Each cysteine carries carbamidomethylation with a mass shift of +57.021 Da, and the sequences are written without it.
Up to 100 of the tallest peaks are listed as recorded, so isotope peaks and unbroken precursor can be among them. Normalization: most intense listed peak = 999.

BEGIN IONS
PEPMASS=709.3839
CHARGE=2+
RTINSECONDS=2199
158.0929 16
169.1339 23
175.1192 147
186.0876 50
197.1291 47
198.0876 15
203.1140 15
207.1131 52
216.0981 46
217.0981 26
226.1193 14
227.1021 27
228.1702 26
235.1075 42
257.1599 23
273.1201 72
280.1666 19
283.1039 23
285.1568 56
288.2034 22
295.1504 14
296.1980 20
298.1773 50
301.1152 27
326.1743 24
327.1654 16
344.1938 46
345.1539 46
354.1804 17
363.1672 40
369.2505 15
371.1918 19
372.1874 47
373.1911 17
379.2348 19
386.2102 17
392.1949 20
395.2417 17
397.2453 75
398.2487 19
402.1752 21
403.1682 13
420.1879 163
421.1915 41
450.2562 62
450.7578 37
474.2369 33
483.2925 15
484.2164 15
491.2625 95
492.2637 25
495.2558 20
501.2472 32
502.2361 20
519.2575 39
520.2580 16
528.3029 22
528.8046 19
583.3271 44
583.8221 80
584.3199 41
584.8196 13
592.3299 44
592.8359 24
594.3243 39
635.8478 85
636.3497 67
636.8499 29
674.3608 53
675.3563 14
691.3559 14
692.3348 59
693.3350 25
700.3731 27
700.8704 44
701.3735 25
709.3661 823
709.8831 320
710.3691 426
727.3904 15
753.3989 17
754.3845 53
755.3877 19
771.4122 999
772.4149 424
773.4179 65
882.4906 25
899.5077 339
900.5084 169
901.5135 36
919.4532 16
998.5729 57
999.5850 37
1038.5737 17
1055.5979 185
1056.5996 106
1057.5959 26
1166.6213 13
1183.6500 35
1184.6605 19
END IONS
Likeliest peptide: FSQGVKPGNNTIR
Estimated confidence: 99%
Calculated mass: 1416.7474 Da
Precursor error: +4.1 ppm
Matched intensity: 65%
Bond coverage: 9 of 12
Peak labels: {"175.1192": "y1", "288.2034": "y2", "674.3608": "y6", "771.4122": "y7", "386.2102": "y7²⁺", "899.5077": "y8", "450.2562": "y8²⁺", "998.5729": "y9", "1055.5979": "y10", "528.3029": "y10²⁺", "1183.6500": "y11", "592.3299": "y11²⁺", "635.8478": "y12²⁺", "235.1075": "b2", "363.1672": "b3", "420.1879": "b4", "519.2575": "b5", "158.0929": "y1-NH3", "753.3989": "y7-H2O", "754.3845": "y7-NH3", "1038.5737": "y10-NH3", "1166.6213": "y11-NH3", "583.3271": "y11-H2O²⁺", "583.8221": "y11-NH3²⁺", "217.0981": "b2-H2O", "345.1539": "b3-H2O", "402.1752": "b4-H2O", "501.2472": "b5-H2O", "207.1131": "a2", "392.1949": "a4", "491.2625": "a5", "700.3731": "precursor-H2O²⁺", "700.8704": "precursor-NH3²⁺", "186.0876": "QG internal", "198.0876": "SQ-H2O internal", "216.0981": "SQ internal", "228.1702": "VK internal", "273.1201": "SQG internal", "285.1568": "QGV internal", "372.1874": "SQGV internal", "484.2164": "PGNNT internal", "373.1911": "SQGV internal iso1", "421.1915": "b4 iso1", "450.7578": "y8²⁺ iso1", "492.2637": "a5 iso1", "520.2580": "b5 iso1", "528.8046": "y10²⁺ iso1", "584.3199": "y11-NH3²⁺ iso1", "584.8196": "y11-NH3²⁺ iso2", "592.8359": "y11²⁺ iso1", "636.3497": "y12²⁺ iso1", "636.8499": "y12²⁺ iso2", "701.3735": "precursor-NH3²⁺ iso1", "755.3877": "y7-NH3 iso1", "772.4149": "y7 iso1", "773.4179": "y7 iso2", "900.5084": "y8 iso1", "901.5135": "y8 iso2", "999.5850": "y9 iso1", "1056.5996": "y10 iso1", "1057.5959": "y10 iso2", "1184.6605": "y11 iso1"}

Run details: Material from Bombyx mori was analysed. Digestion of the proteins employed trypsin. Instrument = Orbitrap Exploris 480; fragmentation = HCD.